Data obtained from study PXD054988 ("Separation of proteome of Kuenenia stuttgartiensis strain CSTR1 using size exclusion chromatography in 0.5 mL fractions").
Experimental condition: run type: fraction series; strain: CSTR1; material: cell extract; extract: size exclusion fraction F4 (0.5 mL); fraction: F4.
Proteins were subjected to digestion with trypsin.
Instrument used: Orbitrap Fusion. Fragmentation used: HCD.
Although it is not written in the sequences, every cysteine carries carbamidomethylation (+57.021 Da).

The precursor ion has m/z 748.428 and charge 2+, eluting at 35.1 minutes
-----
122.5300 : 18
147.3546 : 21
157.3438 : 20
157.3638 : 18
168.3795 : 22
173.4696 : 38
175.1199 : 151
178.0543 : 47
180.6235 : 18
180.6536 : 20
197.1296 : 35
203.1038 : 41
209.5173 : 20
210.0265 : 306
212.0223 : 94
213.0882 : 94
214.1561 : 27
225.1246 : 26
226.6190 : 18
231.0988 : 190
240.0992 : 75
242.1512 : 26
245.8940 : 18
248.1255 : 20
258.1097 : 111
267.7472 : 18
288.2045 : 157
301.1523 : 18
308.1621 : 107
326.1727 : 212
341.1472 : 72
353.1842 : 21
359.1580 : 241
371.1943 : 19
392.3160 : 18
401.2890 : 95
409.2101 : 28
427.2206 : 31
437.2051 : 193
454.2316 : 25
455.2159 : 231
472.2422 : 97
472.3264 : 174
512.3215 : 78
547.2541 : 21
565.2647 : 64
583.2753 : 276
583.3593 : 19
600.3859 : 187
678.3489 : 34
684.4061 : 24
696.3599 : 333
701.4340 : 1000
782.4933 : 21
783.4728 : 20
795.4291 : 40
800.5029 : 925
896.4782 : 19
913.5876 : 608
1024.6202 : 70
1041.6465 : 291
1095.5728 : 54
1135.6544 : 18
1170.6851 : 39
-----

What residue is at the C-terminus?
Arginine (R)

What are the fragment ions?
y1+ +R: 175.1199
y2+ +L: 288.2045
y3+ +I: 401.2890
y4+ +A: 472.3264
y5+ +Q: 600.3859
y6+ +T: 701.4340
y7+ +V: 800.5029
y8+ +L: 913.5876
y9+ +Q: 1041.6465
y10+ +E: 1170.6851
b2+ +(pyro)-QI: 225.1246
b3+ +T: 326.1727
b4+ +E: 455.2159
b5+ +Q: 583.2753
b6+ +L: 696.3599
b7+ +V: 795.4291
b8+ +T: 896.4782
b10+ +QA: 1095.5728
y5-NH3+: 583.3593
y6-NH3+: 684.4061
y7-H2O+: 782.4933
y7-NH3+: 783.4728
y9-NH3+: 1024.6202
y9-H2O++: 512.3215
b3-H2O+: 308.1621
b4-H2O+: 437.2051
b5-H2O+: 565.2647
b6-H2O+: 678.3489
a2+: 197.1296
a4+: 427.2206
internal TE-CO: 203.1038
internal TE-H2O: 213.0882
internal QL-CO: 214.1561
internal TE: 231.0988
internal EQ-H2O: 240.0992
internal QL: 242.1512
internal EQ: 258.1097
internal TQA: 301.1523
internal TEQ-H2O: 341.1472
internal EQL-H2O: 353.1842
internal TEQ: 359.1580
internal EQL: 371.1943
internal ITEQ: 472.2422

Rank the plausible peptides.
(pyro)-QITEQLVTQAILR
ID confidence: 99%